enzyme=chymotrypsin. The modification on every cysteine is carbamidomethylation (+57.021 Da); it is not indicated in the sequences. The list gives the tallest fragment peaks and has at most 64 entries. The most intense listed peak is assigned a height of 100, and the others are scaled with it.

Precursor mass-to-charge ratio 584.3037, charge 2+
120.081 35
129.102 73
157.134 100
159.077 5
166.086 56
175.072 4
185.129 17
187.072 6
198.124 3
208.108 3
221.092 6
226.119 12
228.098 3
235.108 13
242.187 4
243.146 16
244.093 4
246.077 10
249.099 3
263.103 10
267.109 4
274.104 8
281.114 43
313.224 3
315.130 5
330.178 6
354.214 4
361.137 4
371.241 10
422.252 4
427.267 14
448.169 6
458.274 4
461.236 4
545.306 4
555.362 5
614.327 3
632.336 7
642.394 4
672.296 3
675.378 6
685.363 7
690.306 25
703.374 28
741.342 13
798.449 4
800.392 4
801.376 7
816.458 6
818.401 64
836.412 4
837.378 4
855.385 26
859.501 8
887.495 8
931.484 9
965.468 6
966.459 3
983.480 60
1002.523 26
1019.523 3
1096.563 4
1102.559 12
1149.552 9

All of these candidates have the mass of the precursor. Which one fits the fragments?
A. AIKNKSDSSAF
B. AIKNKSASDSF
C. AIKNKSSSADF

C

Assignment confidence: very high
What each peak is:
| m/z | ion |
|---|---|
| 166.09 | y1 |
| 281.11 | y2 |
| 741.34 | y7 |
| 855.39 | y8 |
| 983.48 | y9 |
| 1096.56 | y10 |
| 185.13 | b2 |
| 313.22 | b3 |
| 427.27 | b4 |
| 555.36 | b5 |
| 642.39 | b6 |
| 816.46 | b8 |
| 887.50 | b9 |
| 1002.52 | b10 |
| 263.10 | y2-H2O |
| 837.38 | y8-H2O |
| 965.47 | y9-H2O |
| 966.46 | y9-NH3 |
| 798.45 | b8-H2O |
| 157.13 | a2 |
| 859.50 | a9 |
| 159.08 | int(SA) |
| 175.07 | int(SS) |
| 187.07 | int(AD) |
| 242.19 | int(IK) |
| 243.15 | int(KN) |
| 274.10 | int(SAD) |
| 330.18 | int(NKS) |
| 361.14 | int(SSAD) |
| 371.24 | int(KNK) |
| 458.27 | int(KNKS) |
| 120.08 | immonium F |